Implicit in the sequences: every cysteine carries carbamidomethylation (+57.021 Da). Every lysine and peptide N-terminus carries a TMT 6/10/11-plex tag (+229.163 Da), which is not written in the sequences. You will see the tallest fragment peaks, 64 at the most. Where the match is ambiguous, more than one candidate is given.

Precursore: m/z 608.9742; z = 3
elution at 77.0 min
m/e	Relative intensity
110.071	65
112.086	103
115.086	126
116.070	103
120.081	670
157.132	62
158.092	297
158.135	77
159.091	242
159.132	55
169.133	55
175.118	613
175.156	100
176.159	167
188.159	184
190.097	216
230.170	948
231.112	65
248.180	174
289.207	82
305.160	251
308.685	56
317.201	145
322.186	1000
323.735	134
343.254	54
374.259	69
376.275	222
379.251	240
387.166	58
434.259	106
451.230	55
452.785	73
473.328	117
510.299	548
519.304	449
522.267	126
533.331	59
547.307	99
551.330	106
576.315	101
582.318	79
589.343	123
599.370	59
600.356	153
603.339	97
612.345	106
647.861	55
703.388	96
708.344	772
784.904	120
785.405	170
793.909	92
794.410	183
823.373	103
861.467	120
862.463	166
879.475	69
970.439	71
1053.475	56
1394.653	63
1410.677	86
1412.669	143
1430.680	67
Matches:
1) SKT[Phospho]FDWAEFR (98%)
Chemical formula: C76[13C]8H124N17[15N]2O24P | Monoisotopic mass: 1823.9013 Da | Matched intensity: 58% | Bonds covered: 8 of 9 | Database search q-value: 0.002 | From protein: Myosin phosphatase Rho-interacting protein (MPRIP, Q6WCQ1) | Precursor neutral mass: 1823.901 Da | Residues the ladder does not order: K2-T3
Assignments: 175.118 y1 | 322.186 y2 | 451.230 y3 | 522.267 y4 | 708.344 y5 | 823.373 y6 | 970.439 y7 | 317.201 b1 | 158.092 y1-NH3 | 305.160 y2-NH3 | 1053.475 y8-H3PO4 | 379.251 b3-H3PO4++ | 452.785 b4-H3PO4++ | 510.299 b5-H3PO4++ | 603.339 b6-H3PO4++ | 289.207 a1 | 576.315 prec-H3PO4+++ | 387.166 int(WAE) | 112.086 immonium R-NH3 | 120.081 immonium F | 159.091 immonium W | 230.170 intact tag

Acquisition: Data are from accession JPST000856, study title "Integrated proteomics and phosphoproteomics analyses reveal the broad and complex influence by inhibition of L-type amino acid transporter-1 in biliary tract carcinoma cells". The material is from Homo sapiens. Recorded for this sample: strain: KKU-213; material: biliary tract cancer cells; extract: IMAC phosphopeptide enrichment. Peptides were produced with trypsin as the protease. Run on Q Exactive.